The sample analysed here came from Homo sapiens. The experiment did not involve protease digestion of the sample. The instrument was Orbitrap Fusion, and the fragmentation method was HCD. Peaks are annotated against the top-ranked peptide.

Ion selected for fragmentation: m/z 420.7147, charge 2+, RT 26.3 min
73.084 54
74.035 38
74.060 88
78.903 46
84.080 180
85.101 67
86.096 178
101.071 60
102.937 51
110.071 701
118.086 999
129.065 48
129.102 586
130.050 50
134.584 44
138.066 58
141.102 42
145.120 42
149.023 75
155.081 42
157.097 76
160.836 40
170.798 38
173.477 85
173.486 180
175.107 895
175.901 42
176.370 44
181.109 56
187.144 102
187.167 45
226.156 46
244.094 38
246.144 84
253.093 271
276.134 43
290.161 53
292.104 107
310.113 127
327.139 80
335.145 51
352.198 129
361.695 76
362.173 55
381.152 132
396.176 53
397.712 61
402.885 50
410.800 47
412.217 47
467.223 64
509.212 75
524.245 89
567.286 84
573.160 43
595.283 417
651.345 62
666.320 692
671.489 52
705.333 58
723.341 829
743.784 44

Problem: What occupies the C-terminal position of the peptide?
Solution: Valine, i.e. V.

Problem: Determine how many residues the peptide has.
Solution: It has 9 residues.

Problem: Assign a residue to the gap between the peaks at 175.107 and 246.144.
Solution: gap=71.037; residue=alanine (A); residue mass=71.037

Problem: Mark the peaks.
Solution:
118.086  y1
175.107  y2
246.144  y3
352.198  b3
467.223  b4
524.245  b5
595.283  b6
666.320  b7
723.341  b8
362.173  b8^2
157.097  y2-H2O
705.333  b8-H2O
74.060  a1
187.144  a2
567.286  a6
101.071  int(GA-CO)
129.065  int(GA)
244.094  int(DGA)
253.093  int(HD)
310.113  int(HDG)
381.152  int(HDGA)
86.096  L/I immonium
110.071  H immonium

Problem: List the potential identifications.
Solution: TIHDGAAGV
ID confidence: almost certain, 99%

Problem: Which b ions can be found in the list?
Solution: b3, b4, b5, b6, b7 and b8.

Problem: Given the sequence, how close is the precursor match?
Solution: The theoretical m/z is 420.7141, which gives an error of +1.3 ppm.

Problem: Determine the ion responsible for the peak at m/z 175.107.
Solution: The ion observed at m/z 175.107 is y2. It represents the last 2 residues (GV), charge 1+.

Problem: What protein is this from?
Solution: Heterogeneous nuclear ribonucleoprotein F (HNRNPF, P52597), residues 35 to 43.